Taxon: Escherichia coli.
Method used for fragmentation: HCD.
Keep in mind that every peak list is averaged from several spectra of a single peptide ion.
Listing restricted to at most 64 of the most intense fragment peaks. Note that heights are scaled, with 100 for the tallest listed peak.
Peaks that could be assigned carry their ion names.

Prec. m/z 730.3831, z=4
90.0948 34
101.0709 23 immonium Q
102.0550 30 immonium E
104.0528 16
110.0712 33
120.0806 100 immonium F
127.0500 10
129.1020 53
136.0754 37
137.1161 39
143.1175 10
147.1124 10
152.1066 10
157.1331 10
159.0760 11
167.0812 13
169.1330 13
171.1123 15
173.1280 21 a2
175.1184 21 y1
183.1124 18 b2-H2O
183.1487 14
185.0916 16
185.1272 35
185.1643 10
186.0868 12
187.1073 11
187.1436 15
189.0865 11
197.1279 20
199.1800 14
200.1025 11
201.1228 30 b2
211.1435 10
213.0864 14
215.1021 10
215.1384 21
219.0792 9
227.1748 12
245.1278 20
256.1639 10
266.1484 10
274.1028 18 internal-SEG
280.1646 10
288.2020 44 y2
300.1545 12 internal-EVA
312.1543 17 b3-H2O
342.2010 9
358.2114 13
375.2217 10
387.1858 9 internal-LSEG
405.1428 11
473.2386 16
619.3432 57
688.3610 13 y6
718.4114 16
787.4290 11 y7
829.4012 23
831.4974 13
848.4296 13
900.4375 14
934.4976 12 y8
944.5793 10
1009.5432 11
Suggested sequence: ISELSEGQIDTLRDEVAKFVVEGDLR
Confidence in the match: 0.60
Next best: another sequence or form, probability 0.40